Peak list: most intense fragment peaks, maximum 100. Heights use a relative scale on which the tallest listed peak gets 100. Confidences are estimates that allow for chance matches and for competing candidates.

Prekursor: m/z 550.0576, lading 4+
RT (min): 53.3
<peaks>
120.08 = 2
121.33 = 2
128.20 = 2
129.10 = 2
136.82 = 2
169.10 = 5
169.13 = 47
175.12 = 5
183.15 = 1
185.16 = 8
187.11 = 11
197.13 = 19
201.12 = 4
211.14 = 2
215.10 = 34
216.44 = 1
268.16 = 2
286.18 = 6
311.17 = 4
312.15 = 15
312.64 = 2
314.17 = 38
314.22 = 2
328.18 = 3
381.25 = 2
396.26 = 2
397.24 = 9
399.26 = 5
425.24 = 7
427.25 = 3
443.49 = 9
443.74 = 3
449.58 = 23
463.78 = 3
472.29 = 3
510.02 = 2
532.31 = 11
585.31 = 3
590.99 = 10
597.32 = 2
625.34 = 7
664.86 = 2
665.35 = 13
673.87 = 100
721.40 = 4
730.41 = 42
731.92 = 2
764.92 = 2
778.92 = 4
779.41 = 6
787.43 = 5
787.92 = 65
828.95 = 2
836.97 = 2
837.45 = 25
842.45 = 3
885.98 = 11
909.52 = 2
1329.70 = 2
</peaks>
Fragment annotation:
y1: 175.12
y4: 472.29
y8++: 463.78
y9++: 532.31
y11++: 625.34
y12++: 673.87
y12+++: 449.58
y13++: 730.41
y14++: 787.92
y15++: 837.45
y16++: 885.98
y16+++: 590.99
b2: 215.10
b3: 314.17
b4: 427.25
y8-NH3: 909.52
y12-NH3: 1329.70
y12-NH3++: 665.35
y13-H2O++: 721.40
y14-H2O++: 778.92
y14-NH3++: 779.41
y15-NH3++: 828.95
a2: 187.11
a3: 286.18
a4: 399.26
PV-CO internal: 169.13
IP-CO internal: 183.15
PV internal: 197.13
IS internal: 201.12
IP internal: 211.14
LPG internal: 268.16
PVN[+0.9840] internal: 312.15
DVI internal: 328.18
DVIP internal: 425.24
Ranked matches:
* VDVIPVN[+0.9840]LPGEHGQRLPISR [98%]
Mods: deamidation on N7
Molecular formula: C97H161N29O29
Calculated monoisotopic mass: 2196.2015 Da
Error: -0.1 ppm
Explained intensity: 87%
Bond coverage: 12 of 19
From protein: Fibronectin (FN1, P02751)
Observed mass: 2196.201 Da
Order not fixed by the main ion series: V1-D2, G10-E11, G13-L16, P17-S19

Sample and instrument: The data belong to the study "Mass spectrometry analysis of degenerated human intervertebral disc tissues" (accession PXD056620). Organism of origin: Homo sapiens. Sample details: material: intervertebral disc; clinical group: degenerative disc disease. Digestion enzyme: trypsin. Acquired on Q Exactive HF with HCD.